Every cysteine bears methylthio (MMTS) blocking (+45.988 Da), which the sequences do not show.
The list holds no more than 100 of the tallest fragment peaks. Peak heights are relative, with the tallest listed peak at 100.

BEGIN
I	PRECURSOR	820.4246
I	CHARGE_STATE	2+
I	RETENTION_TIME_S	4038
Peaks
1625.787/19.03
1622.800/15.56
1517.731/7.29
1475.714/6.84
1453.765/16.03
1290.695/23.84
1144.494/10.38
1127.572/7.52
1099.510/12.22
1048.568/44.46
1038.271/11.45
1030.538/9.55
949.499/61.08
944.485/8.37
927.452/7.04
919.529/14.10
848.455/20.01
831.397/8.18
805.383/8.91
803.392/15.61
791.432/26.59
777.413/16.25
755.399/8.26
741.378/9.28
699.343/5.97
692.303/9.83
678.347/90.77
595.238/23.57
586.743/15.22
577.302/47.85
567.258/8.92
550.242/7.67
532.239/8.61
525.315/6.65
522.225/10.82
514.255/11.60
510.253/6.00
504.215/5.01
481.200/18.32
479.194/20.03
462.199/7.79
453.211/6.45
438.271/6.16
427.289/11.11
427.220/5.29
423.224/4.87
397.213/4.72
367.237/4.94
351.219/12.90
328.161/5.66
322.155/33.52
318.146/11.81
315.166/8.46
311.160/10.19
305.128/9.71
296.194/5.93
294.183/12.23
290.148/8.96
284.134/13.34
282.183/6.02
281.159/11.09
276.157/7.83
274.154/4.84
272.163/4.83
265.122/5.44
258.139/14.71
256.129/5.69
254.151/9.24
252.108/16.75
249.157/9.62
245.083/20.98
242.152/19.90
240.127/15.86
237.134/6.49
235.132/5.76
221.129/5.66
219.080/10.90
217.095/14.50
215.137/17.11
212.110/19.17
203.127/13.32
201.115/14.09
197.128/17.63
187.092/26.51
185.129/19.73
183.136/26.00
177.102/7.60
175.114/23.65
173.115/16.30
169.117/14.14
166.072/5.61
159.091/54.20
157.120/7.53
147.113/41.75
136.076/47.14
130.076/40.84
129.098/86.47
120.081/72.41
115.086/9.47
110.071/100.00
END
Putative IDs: {"WYEIEKLPASFEK": "almost certain, 99%"}
PTMs: none
Molecular formula: C79H114N16O22
Monoisotopic mass: 1638.8294 Da
Precursor error: +3.2 ppm
Cleavages seen: 11 of 12
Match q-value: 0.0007
Protein match: Apolipoprotein D (EOD39_8669, A0A662YZ15)
Position in protein: 71-83
Peptide ends: one end was not made by the enzyme
Order not shown by the fragments: P8-A9
Fragment matches: y1 +K = 147.113, y2 +E = 276.157, y3 +F = 423.224, y4 +S = 510.253, y6 +PA = 678.347, y7 +L = 791.432, y8 +K = 919.529, y9 +E = 1048.568, y11 +EI = 1290.695, y12 +Y = 1453.765, b3 +WYE = 479.194, b6-H2O = 831.397, b7-H2O = 944.485, b12-H2O = 1475.714, a2 = 322.155, internal PAS = 256.129, internal LPA = 282.183, internal PASFE = 532.239, imm. F = 120.081, imm. Y = 136.076, imm. W = 159.091

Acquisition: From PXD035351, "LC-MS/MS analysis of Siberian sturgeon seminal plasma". The biological source of the sample is Acipenser baerii. Sample details: material: seminal plasma; treatment: LH-RH injection. The digesting enzyme was trypsin. MS used: Orbitrap Exploris 480.